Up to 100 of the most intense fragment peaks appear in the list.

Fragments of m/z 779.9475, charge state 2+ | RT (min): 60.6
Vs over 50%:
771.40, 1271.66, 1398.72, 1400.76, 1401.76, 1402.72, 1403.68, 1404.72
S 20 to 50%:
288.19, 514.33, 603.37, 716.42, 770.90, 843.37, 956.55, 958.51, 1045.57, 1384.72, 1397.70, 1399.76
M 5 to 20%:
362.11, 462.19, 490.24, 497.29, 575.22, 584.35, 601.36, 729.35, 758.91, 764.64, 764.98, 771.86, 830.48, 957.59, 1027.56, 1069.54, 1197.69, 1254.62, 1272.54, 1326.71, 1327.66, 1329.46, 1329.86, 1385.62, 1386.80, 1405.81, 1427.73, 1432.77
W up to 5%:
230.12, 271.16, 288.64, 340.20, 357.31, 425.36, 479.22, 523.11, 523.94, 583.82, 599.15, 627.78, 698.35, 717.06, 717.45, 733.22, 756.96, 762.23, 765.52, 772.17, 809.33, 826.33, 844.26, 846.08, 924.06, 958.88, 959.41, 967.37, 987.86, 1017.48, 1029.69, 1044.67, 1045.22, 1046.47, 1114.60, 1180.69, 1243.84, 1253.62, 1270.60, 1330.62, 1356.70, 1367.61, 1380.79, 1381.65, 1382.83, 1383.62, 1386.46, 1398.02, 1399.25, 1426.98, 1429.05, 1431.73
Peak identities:
y2: 288.19
y4: 514.33
y5: 601.36
y6: 729.35
y7: 843.37
y8: 956.55
y9: 1069.54
y10: 1197.69
b1: 362.11
b2: 490.24
b3: 603.37
b4: 716.42
b5: 830.48
b6: 958.51
b7: 1045.57
b9: 1271.66
b10: 1384.72
y2-NH3: 271.16
y4-NH3: 497.29
y5-NH3: 584.35
y7-NH3: 826.33
y10-NH3: 1180.69
b4-H2O: 698.35
b7-H2O: 1027.56
b9-H2O: 1253.62
b9-NH3: 1254.62
a2: 462.19
a8: 1114.60
prec-H2O++: 771.40
y7 iso1: 844.26
y8 iso1: 957.59
b7 iso1: 1046.47
b9 iso1: 1272.54
b10 iso1: 1385.62
Best match: [+304.2071]-GQLLNQSPELR
Confidence: 0.99
Theoretical neutral mass: 1557.8799 Da
Error: +0.3 ppm
Share of listed intensity explained: 45%
Source protein: Uncharacterized protein (KY5_5506, A0A291QGB0)
Order not fixed by the main ion series: P8-E9

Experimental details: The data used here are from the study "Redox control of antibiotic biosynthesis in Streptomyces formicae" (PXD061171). The sample was prepared from Streptomyces formicae. Sample details: material: whole-cell biomass; medium: SFM agar; time: 5 days growth. The digestion used trypsin. Instrument used: Orbitrap Eclipse. Fragmentation used: CID. Fragment m/z values are accurate only to about 0.5.